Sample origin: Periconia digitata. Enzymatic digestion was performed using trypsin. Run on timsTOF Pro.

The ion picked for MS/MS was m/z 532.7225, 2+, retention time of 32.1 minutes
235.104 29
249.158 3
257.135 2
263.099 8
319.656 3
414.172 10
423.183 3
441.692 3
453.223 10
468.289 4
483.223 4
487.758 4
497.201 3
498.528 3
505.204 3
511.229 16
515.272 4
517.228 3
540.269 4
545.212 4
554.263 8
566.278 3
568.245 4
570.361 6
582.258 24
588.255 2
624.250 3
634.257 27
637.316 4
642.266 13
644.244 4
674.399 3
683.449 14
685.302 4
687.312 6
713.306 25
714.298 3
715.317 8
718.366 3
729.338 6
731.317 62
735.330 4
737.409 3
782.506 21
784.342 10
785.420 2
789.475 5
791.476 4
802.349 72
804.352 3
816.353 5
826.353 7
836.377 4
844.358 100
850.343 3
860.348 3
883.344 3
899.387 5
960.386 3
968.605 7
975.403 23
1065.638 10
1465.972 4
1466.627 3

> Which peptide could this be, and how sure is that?
DFAPHFEMA, confident

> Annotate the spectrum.
497.201 -> y4; 634.257 -> y5 +H; 731.317 -> y6 +P; 802.349 -> y7 +A; 263.099 -> b2 +DF; 568.245 -> b5 +APH; 715.317 -> b6 +F; 844.358 -> b7 +E; 975.403 -> b8 +M; 713.306 -> y6-H2O; 784.342 -> y7-H2O; 826.353 -> b7-H2O; 235.104 -> a2; 414.172 -> int HFE; 453.223 -> int FAPH; 511.229 -> int PHFE; 545.212 -> int HFEM; 642.266 -> int PHFEM

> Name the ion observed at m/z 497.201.
The signal at m/z 497.201 is annotated y4: the last 4 residues (FEMA), charge 1+.

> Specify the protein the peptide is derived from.
NTF2-like protein (PDIGIT_LOCUS4596, A0A9W4XSV2), residues 451 to 459.

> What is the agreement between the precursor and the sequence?
Theoretical m/z = 532.7289, thus error = -12.1 ppm.